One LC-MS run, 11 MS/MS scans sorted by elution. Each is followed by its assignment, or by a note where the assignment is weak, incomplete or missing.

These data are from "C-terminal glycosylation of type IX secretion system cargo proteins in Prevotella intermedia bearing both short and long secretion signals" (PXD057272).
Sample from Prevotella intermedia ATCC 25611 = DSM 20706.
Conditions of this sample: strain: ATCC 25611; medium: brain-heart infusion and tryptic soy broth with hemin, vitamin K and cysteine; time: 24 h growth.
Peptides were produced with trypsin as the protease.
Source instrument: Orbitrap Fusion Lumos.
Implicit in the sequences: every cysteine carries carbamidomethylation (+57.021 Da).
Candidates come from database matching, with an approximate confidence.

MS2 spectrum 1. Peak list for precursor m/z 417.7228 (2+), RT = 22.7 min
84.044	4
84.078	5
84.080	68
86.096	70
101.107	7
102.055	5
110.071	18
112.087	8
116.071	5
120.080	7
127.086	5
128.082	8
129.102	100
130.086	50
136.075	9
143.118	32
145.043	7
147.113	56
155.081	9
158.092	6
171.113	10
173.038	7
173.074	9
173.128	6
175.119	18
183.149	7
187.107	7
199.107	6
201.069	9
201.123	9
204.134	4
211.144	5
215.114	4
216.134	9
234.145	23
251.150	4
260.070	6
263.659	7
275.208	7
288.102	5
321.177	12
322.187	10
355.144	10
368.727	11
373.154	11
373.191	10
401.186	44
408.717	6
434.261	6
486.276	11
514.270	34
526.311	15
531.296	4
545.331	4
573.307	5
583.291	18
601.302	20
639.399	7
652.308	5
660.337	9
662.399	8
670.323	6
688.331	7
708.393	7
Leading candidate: no reliable match

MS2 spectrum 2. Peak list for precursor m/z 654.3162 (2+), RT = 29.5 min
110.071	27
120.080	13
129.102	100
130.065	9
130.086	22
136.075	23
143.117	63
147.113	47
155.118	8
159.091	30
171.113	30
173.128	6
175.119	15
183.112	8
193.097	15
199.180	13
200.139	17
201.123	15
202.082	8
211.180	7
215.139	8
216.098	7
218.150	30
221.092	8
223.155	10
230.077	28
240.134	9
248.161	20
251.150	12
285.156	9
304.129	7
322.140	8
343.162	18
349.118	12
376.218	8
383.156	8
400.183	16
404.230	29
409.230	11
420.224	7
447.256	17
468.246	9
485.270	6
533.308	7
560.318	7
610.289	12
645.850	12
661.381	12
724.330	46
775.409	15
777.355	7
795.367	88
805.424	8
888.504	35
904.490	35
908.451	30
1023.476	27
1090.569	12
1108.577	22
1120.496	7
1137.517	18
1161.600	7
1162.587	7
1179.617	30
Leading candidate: no peptide assigned
Some peaks fit a peptide that may have been co-isolated: KAGYLNTGVWAK/2 at m/z 654.36, with 147.113 y1 | 200.139 b2 | 218.150 y2 | 404.230 y3 | 420.224 b4 | 533.308 b5 | 560.318 y5 | 775.409 y7 | 805.424 b8 | 904.490 b9 | 1090.569 b10 | 1108.577 y10 | 1161.600 b11 | 1179.617 y11

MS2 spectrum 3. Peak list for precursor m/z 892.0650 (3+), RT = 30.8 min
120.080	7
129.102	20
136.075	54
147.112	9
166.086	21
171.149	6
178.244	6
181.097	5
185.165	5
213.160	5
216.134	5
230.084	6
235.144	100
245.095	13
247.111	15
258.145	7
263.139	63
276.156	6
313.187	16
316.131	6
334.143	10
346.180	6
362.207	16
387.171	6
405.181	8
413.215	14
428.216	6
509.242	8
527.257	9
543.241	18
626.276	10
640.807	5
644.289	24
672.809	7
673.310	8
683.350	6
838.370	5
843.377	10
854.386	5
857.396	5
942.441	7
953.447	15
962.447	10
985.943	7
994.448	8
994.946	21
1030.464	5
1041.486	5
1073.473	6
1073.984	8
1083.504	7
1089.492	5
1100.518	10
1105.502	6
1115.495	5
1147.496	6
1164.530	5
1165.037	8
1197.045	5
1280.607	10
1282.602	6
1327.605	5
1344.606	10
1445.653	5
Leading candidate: VYAYLCDSCQMKTNIWMSFEK (confidence 50%)
Ions assigned: 120.080 immonium F | 129.102 y1-H2O | 136.075 immonium Y | 147.112 y1 | 235.144 a2 | 258.145 y2-H2O | 263.139 b2 | 276.156 y2 | 405.181 y6-H2O++ | 843.377 y13-NH3++ | 1073.984 b17-H2O++ | 1089.492 y17++

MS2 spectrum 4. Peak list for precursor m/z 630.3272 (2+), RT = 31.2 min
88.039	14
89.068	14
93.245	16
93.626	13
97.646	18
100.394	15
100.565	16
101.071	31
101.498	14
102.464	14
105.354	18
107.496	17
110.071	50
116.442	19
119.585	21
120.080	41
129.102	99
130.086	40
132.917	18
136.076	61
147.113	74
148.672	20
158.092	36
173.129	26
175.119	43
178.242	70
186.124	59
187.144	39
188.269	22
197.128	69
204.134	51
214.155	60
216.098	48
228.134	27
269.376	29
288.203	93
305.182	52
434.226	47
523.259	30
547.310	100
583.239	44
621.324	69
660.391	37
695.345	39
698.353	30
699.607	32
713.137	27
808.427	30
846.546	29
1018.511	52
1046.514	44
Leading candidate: QLDNEIIETGK (confidence 99%)
Matched intensity: 43% | Bond coverage: 7 of 10
Ions assigned: 88.039 immonium D | 101.071 a1 | 129.102 y1-H2O | 130.086 y1-NH3 | 147.113 y1 | 186.124 y2-H2O | 204.134 y2 | 214.155 a2 | 305.182 y3 | 434.226 y4 | 547.310 y5 | 583.239 b5-NH3 | 621.324 precursor-H2O++ | 660.391 y6 | 808.427 b7-H2O | 1018.511 y9

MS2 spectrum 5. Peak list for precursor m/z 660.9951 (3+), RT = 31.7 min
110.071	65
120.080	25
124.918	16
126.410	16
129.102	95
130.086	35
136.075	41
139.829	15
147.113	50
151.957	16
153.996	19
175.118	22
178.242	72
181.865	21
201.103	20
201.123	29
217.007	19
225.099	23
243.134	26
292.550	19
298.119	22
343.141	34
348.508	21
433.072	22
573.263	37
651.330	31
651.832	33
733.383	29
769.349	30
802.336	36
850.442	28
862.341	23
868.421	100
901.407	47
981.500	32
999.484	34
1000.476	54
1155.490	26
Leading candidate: TDFKYNVIVVDNHSSDK (confidence 90%)
Matched intensity: 52% | Bond coverage: 7 of 16
Ions assigned: 110.071 immonium H | 120.080 immonium F | 129.102 y1-H2O | 130.086 y1-NH3 | 136.075 immonium Y | 147.113 y1 | 225.099 int. HS | 573.263 y5 | 769.349 b6 | 802.336 y7 | 868.421 b7 | 901.407 y8 | 981.500 b8 | 1000.476 y9

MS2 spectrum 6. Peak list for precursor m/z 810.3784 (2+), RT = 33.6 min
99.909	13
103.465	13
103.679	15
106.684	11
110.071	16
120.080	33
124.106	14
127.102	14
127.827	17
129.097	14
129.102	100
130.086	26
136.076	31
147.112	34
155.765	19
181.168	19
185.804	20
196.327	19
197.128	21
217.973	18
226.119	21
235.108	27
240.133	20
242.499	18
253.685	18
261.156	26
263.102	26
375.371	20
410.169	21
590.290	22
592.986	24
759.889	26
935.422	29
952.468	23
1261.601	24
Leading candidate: unidentified

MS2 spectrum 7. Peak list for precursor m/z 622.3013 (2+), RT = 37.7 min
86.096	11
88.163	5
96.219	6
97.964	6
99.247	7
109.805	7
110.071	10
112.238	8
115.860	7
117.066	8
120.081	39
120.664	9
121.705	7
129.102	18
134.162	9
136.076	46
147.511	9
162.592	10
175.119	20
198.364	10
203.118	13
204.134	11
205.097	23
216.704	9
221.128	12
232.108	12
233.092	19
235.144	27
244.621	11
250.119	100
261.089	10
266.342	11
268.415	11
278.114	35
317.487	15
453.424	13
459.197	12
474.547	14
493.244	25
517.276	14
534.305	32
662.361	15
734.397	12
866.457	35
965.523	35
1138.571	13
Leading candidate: unknown

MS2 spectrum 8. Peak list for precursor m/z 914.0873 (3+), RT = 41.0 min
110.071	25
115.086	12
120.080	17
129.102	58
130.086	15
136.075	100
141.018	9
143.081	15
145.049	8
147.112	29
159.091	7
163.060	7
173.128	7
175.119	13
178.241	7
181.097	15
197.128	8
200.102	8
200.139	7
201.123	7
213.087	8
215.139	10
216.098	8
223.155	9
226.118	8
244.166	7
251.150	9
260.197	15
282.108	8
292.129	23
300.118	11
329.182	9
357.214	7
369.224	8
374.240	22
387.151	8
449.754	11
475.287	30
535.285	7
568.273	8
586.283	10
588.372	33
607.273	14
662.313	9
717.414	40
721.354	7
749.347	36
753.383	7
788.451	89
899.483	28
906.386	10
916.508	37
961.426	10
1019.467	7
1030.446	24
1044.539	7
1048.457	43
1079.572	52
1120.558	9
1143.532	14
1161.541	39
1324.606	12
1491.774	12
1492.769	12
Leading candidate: KDEADGSRFHIM[Oxidation]MDCNVLTDEIK (confidence 30%); else KDEADGSRFHIMM[Oxidation]DCNVLTDEIK (confidence 30%)
The doubt is over which residue is modified.
Ions assigned, taking the likeliest candidate: 110.071 immonium H | 120.080 immonium F | 129.102 y1-H2O | 130.086 y1-NH3 | 147.112 y1 | 226.118 b2-H2O | 260.197 y2 | 300.118 b6-NH3++ | 1019.467 y16++ | 1143.532 b10

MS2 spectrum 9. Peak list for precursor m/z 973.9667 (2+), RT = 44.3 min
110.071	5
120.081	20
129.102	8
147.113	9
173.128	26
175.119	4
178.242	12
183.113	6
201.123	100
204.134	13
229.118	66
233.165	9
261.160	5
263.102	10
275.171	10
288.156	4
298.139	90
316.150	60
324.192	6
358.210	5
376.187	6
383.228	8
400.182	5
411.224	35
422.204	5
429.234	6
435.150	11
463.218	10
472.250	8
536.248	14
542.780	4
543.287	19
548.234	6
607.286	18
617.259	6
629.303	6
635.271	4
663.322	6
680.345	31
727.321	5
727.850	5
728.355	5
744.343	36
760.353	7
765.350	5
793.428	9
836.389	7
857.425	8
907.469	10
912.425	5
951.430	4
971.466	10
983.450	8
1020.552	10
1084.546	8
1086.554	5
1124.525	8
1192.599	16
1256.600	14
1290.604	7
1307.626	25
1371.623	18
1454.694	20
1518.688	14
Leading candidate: DISLFDGDLNIHANM[Oxidation]AGK (confidence 85%); else DISLFDGDLNIHANMSGK (confidence 15%)
The evidence is split between these peptides.
Matched intensity: 83% | Bond coverage: 15 of 17
Ions assigned, taking the likeliest candidate: 110.071 immonium H | 120.081 immonium F | 129.102 y1-H2O | 147.113 y1 | 201.123 a2 | 204.134 y2 | 229.118 b2 | 233.165 int. LF-CO | 261.160 int. LF | 263.102 int. FD | 275.171 y3 | 288.156 a3 | 298.139 b3-H2O | 316.150 b3 | 358.210 y4-CH4SO | 376.187 int. LFD | 400.182 int. GDLN | 411.224 b4-H2O | 422.204 y4 | 429.234 b4 | 435.150 int. FDGD | 463.218 int. SLFD | 472.250 y5-CH4SO | 536.248 y5 | 542.780 y10++ | 543.287 y6-CH4SO | 607.286 y6 | 680.345 y7-CH4SO | 727.321 y7-NH3 | 744.343 y7 | 793.428 y8-CH4SO | 857.425 y8 | 907.469 y9-CH4SO | 971.466 y9 | 1020.552 y10-CH4SO | 1084.546 y10 | 1192.599 y12-CH4SO | 1256.600 y12 | 1307.626 y13-CH4SO | 1371.623 y13 | 1454.694 y14-CH4SO | 1518.688 y14

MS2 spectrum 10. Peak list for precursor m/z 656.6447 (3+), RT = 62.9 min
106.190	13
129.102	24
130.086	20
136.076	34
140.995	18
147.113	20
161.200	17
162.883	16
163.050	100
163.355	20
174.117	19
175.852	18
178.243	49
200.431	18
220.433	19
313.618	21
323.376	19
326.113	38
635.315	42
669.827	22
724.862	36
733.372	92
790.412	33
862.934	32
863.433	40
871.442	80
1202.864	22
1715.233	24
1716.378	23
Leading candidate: none found

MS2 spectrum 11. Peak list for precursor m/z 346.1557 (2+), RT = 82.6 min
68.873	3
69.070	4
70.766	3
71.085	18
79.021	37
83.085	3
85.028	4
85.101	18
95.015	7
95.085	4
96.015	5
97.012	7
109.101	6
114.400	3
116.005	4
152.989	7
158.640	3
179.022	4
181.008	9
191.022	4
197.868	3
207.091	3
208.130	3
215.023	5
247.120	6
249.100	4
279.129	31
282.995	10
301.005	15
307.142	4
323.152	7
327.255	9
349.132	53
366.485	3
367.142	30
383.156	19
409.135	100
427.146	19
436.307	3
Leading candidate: no peptide assigned